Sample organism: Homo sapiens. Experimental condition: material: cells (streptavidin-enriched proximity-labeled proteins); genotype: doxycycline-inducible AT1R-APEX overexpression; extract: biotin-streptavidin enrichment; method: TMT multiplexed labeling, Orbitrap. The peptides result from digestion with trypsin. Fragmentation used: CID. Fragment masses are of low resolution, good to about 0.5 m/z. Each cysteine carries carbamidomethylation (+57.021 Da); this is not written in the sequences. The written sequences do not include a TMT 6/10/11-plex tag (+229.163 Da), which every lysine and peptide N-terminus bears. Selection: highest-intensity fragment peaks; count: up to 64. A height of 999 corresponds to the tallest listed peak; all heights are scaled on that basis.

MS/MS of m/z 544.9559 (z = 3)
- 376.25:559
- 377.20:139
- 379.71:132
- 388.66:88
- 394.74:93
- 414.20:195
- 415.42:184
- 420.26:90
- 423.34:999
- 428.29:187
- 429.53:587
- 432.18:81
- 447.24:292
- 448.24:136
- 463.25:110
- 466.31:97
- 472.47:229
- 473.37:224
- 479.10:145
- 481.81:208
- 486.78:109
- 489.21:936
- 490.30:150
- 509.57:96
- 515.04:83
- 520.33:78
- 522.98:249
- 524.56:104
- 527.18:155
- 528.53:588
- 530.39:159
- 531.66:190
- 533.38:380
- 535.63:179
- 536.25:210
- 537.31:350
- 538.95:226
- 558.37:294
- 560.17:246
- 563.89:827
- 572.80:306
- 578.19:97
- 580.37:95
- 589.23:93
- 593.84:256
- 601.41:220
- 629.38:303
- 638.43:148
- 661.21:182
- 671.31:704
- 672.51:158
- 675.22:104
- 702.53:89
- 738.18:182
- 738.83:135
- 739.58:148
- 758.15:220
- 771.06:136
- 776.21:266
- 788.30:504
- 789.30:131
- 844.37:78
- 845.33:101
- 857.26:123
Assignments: {"432.18": "y3", "489.21": "y4", "560.17": "y5", "661.21": "y6", "776.21": "y7", "388.66": "y7 2+", "481.81": "y8 2+", "671.31": "b4", "486.78": "b6 2+", "537.31": "b7 2+", "572.80": "b8 2+", "601.41": "b9 2+", "563.89": "b8-H2O 2+", "490.30": "y4 isotope"}
Peptide: SLQLWDTAGQER (secure)
Mods: only the fixed ones
Formula: C68[13C]4H114N19[15N]O23
Intensity explained: 31%
Cleavages seen: 6 of 11
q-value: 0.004
Protein: Ras-related protein Rab-34 (RAB34, Q9BZG1)
Specificity: one end was not made by the enzyme
Order not shown by the fragments: S1-L4, Q10-R12